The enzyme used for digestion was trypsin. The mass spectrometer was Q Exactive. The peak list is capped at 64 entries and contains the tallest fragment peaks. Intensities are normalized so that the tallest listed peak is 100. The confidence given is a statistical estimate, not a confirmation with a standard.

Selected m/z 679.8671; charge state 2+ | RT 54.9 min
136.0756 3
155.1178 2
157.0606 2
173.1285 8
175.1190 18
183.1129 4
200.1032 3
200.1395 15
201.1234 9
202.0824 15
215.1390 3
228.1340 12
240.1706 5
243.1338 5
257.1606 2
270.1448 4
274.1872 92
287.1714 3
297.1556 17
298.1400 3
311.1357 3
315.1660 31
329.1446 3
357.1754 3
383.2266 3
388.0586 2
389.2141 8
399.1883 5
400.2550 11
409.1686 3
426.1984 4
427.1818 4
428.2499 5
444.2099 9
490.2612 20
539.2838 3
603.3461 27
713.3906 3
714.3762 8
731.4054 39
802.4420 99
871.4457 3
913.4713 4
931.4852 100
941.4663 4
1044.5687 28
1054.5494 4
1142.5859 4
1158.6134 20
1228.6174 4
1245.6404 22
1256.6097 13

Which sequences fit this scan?
ISNLEAQITDVR
Reliability: very high

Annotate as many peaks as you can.
175.1190 -> y1 +R | 274.1872 -> y2 +V | 389.2141 -> y3 +D | 490.2612 -> y4 +T | 603.3461 -> y5 +I | 731.4054 -> y6 +Q | 802.4420 -> y7 +A | 931.4852 -> y8 +E | 1044.5687 -> y9 +L | 1158.6134 -> y10 +N | 1245.6404 -> y11 +S | 201.1234 -> b2 +IS | 315.1660 -> b3 +N | 428.2499 -> b4 +L | 257.1606 -> y2-NH3 | 713.3906 -> y6-H2O | 714.3762 -> y6-NH3 | 913.4713 -> y8-H2O | 1228.6174 -> y11-NH3 | 183.1129 -> b2-H2O | 297.1556 -> b3-H2O | 298.1400 -> b3-NH3 | 539.2838 -> b5-H2O | 173.1285 -> a2 | 287.1714 -> a3 | 400.2550 -> a4 | 200.1032 -> int. AQ | 200.1395 -> int. NL-CO | 202.0824 -> int. SN | 215.1390 -> int. IT | 228.1340 -> int. NL | 243.1338 -> int. LE | 311.1357 -> int. EAQ-H2O | 329.1446 -> int. EAQ | 357.1754 -> int. NLE | 444.2099 -> int. SNLE

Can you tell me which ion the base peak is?
mz=931.4852; ion=y8; description=the last 8 residues (EAQITDVR), charge 1+